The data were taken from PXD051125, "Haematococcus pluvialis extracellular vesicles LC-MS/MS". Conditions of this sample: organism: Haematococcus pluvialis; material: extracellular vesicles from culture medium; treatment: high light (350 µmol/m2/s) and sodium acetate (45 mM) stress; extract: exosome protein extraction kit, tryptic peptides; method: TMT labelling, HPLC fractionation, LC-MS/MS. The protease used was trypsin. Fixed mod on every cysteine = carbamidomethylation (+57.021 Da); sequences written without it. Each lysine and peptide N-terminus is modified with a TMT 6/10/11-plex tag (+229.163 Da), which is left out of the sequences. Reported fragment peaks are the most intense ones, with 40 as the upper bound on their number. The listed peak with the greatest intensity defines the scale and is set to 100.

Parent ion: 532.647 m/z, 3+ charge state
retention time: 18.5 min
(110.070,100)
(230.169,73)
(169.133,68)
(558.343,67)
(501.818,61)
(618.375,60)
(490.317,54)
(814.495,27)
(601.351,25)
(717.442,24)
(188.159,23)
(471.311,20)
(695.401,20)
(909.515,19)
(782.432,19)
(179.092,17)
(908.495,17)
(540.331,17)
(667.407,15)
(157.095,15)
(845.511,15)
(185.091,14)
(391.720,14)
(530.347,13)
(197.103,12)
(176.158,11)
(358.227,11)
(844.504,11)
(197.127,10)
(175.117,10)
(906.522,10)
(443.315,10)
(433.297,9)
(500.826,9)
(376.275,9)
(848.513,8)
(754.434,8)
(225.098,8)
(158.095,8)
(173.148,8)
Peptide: AGLSHSPVQGGK
Estimated probability: 99%
Modified residues: only the fixed ones | Chemical formula: C64[13C]8H120N18[15N]2O20 | Calculated mass: 1594.9197 Da | Bonds covered: 10 of 11 | Neutral mass: 1594.919 Da
Assigned peaks:
(110.070,100) "imm H"
(230.169,73) "cleaved tag"
(169.133,68) "internal PV-CO"
(558.343,67) "b4"
(501.818,61) "?"
(618.375,60) "y4"
(490.317,54) "y3"
(814.495,27) "y6"
(601.351,25) "y4-NH3"
(717.442,24) "y5"
(188.159,23) "?"
(471.311,20) "b3"
(695.401,20) "b5"
(909.515,19) "?"
(782.432,19) "b6"
(179.092,17) "?"
(908.495,17) "?"
(540.331,17) "b4-H2O"
(667.407,15) "a5"
(157.095,15) "internal SP-CO"
(845.511,15) "?"
(185.091,14) "internal SP"
(391.720,14) "b6 2+"
(530.347,13) "a4"
(197.103,12) "internal SH-CO"
(176.158,11) "?"
(358.227,11) "b2"
(844.504,11) "?"
(197.127,10) "internal PV"
(175.117,10) "?"
(906.522,10) "?"
(443.315,10) "a3"
(433.297,9) "y2"
(500.826,9) "?"
(376.275,9) "y1"
(848.513,8) "?"
(754.434,8) "a6"
(225.098,8) "internal SH"
(158.095,8) "?"
(173.148,8) "?"